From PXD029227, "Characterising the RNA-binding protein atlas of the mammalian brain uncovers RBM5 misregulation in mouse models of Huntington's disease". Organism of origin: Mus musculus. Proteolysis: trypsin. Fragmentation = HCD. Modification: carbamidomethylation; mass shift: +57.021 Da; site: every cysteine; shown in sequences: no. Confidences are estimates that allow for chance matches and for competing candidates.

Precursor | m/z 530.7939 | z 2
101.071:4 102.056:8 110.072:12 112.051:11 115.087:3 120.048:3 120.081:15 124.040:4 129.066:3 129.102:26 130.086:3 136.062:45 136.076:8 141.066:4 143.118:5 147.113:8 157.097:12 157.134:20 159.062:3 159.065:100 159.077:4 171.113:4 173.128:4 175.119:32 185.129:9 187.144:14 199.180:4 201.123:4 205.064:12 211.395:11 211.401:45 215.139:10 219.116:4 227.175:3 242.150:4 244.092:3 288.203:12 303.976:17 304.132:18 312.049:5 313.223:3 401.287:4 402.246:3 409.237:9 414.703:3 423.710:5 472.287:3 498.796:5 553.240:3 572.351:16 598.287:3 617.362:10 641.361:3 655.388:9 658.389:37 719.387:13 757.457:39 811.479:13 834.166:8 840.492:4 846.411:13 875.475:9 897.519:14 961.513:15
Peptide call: VGM[Oxidation]VQELLR
Estimated probability: 0.99
Not ruled out: nothing close
Theoretical neutral mass: 1059.5747 Da
Error: -1.3 ppm
Bonds covered: 7 of 8
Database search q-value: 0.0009
Protein: Leucine-rich repeat-containing protein 75A (Lrrc75a, Q7TSF4)
Residues: 55-63
Protein's organism: Mus musculus
Measured neutral mass: 1059.573 Da
Ion assignments: Imm-Q (101.071), Imm-E (102.056), a2+ (129.102), b2+ (157.097), y1+ (175.119), y2+ (288.203), b3+ (304.132), y3+ (401.287), prec-CH4SO++ (498.796), y5-NH3+ (641.361), y5+ (658.389), y6+ (757.457), y7-CH4SO+ (840.492), y8-CH4SO+ (897.519), y8+ (961.513)